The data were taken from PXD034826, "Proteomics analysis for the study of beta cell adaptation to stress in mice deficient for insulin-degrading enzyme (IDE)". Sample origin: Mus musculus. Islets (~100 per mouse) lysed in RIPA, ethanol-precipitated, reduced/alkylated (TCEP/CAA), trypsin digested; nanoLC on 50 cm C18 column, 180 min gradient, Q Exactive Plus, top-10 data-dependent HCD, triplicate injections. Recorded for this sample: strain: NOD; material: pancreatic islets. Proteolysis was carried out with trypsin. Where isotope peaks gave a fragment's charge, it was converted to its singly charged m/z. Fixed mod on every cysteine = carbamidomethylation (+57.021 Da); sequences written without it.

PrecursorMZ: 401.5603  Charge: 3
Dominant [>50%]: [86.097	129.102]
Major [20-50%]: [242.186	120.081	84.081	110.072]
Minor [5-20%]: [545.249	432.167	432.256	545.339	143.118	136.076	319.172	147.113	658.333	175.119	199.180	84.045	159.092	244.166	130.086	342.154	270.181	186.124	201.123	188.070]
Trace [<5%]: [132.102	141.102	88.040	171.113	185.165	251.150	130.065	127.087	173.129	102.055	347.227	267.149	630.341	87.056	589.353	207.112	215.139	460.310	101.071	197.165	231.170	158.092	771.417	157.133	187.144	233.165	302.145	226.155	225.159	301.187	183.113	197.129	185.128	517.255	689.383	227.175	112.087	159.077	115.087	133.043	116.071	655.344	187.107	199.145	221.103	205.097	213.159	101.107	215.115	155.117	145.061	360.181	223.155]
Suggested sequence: RCDIIIISGR
Conf.: near certain
Mods: only the fixed ones
Elemental formula: C50H91N17O15S
Calculated monoisotopic mass: 1201.6601 Da
From protein: Vigilin (Hdlbp, Q8VDJ3)
Precursor neutral mass: 1201.659 Da
Ions assigned:
imm L/I	86.10
imm D	88.04
imm R-NH3	112.09
imm C(cam)	133.04
y1-NH3	158.09
y1	175.12
y2-NH3	215.12
y3-NH3	302.15
y3	319.17
b3	432.17
y4	432.26
a4	517.26
b4	545.25
y5	545.34
a5	630.34
b5	658.33
b6	771.42